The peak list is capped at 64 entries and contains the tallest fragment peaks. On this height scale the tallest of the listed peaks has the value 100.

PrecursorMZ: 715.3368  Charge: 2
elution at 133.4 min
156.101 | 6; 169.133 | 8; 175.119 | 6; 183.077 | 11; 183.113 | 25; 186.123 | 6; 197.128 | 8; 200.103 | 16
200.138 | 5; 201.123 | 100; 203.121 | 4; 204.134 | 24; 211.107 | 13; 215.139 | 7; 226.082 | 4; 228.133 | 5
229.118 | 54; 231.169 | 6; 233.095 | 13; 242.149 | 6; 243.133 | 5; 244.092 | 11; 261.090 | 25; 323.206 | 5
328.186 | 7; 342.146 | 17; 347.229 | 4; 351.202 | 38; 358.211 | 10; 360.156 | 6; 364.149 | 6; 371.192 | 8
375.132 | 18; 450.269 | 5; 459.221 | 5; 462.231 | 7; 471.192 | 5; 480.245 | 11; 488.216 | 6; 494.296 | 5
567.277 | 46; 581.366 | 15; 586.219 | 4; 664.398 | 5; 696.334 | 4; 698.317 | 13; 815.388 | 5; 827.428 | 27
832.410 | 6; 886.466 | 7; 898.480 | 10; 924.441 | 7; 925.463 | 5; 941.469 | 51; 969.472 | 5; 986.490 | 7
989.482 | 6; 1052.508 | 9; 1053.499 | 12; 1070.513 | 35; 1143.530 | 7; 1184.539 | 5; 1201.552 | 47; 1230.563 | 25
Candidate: EVMENLFSEFGK - 99%
Mods: none | Chemical formula: C64H96N14O21S | Precursor mass error: -0.3 ppm | Matched intensity: 69% | Cleavages seen: 8 of 11 | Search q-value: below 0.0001 | Source protein: Probable inorganic carbon transporter subunit DabA (dabA, O67026) | Protein's organism: Aquifex aeolicus | Measured neutral mass: 1428.659 Da
Marked peaks: y2 (204.134) | y3 (351.202) | y4 (480.245) | y5 (567.277) | y7 (827.428) | y8 (941.469) | y9 (1070.513) | y10 (1201.552) | b2 (229.118) | b3 (360.156) | y2-H2O (186.123) | y4-H2O (462.231) | y6-H2O (696.334) | y8-NH3 (924.441) | y9-H2O (1052.508) | b2-H2O (211.107) | b3-H2O (342.146) | b4-H2O (471.192) | b5-NH3 (586.219) | b6-H2O (698.317) | a2 (201.123) | int NL-CO (200.138) | int EN-H2O (226.082) | int NL (228.133) | int ME-CO (233.095) | int EN (244.092) | int ME (261.090) | int FSE (364.149) | int MEN (375.132) | int MENL (488.216)

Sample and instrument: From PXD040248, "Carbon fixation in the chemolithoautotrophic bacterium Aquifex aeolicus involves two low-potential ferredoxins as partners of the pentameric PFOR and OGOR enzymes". Sample species: Aquifex aeolicus. Recorded for this sample: strain: VF5; material: cells; medium: SME mineral medium with thiosulfate under H2/CO2; time: late exponential phase; extract: total protein extract (5% SDS), S-Trap digestion. The proteins underwent trypsin digestion. For these measurements the instrument was Q Exactive and fragmentation was done by HCD.